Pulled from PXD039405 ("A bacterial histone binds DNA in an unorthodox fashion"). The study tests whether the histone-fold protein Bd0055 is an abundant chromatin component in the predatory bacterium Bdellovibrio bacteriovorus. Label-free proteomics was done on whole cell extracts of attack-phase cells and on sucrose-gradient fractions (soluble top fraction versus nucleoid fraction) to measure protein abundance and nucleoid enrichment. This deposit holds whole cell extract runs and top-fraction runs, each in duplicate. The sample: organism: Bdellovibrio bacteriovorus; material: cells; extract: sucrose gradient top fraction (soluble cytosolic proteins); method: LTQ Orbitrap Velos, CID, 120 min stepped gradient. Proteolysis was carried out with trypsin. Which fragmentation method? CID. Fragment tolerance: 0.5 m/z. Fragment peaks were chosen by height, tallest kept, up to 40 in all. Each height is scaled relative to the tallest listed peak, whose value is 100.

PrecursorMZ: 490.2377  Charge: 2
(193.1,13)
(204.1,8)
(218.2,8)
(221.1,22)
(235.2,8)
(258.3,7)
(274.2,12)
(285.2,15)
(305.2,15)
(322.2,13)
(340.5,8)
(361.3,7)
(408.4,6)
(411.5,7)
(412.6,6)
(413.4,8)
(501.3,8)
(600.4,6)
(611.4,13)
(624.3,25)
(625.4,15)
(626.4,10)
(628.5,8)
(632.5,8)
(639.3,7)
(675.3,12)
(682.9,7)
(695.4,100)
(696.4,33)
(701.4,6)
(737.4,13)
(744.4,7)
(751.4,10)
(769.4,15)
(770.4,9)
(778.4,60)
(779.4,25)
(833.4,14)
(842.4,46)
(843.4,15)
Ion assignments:
- 218.2: y2
- 305.2: y3
- 624.3: y6
- 695.4: y7
- 842.4: y8
- 285.2: b2
- 675.3: b6
- 833.4: b8
- 501.3: b4-H2O
- 744.4: b7-H2O
- 696.4: y7 isotope
- 843.4: y8 isotope
First choice: HM(ox)AYGVSAK, probability 99%
Elemental formula: C42H66N12O13S | Error: +1.6 ppm | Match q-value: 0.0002 | Protein match: Polyphosphate kinase (ppk, A0A1Z3NAR5) | Neutral mass: 978.461 Da